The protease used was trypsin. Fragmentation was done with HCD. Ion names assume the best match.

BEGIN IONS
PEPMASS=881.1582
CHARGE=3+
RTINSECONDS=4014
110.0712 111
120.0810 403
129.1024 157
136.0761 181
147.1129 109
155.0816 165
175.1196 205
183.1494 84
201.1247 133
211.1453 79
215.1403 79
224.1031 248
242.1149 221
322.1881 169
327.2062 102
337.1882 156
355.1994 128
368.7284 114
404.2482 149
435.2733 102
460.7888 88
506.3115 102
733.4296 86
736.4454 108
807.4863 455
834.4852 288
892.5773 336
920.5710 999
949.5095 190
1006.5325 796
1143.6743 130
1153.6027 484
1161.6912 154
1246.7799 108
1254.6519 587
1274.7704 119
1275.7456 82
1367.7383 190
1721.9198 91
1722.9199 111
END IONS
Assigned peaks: 175.1196 is y1; 322.1881 is y2; 435.2733 is y3; 506.3115 is y4; 834.4852 is y7; 949.5095 is y8; 1006.5325 is y9; 1153.6027 is y10; 1254.6519 is y11; 1367.7383 is y12; 1721.9198 is y16; 736.4454 is b8; 368.7284 is b8++; 807.4863 is b9; 404.2482 is b9++; 920.5710 is b10; 460.7888 is b10++; 1274.7704 is b14; 1143.6743 is b13-H2O; 892.5773 is a10; 155.0816 is int PG; 183.1494 is int LP-CO; 201.1247 is int SL; 211.1453 is int LP; 215.1403 is int LT; 224.1031 is int PGS-H2O; 242.1149 is int PGS; 327.2062 is int AAAL; 355.1994 is int LPGS; 120.0810 is F immonium; 1722.9199 is y16 isotope
Best hit: LRPGVAAAALPGSLLTFGDTNLAIFR
Match confidence: good, 90%
Modifications: none
Formula: C121H197N33O33
Mass error: -8.5 ppm
Explained intensity: 87%
Bond coverage: 13 of 25
Neutral mass: 2640.453 Da
Order not fixed by the main ion series: L1-A8, P11-L14, T20-L22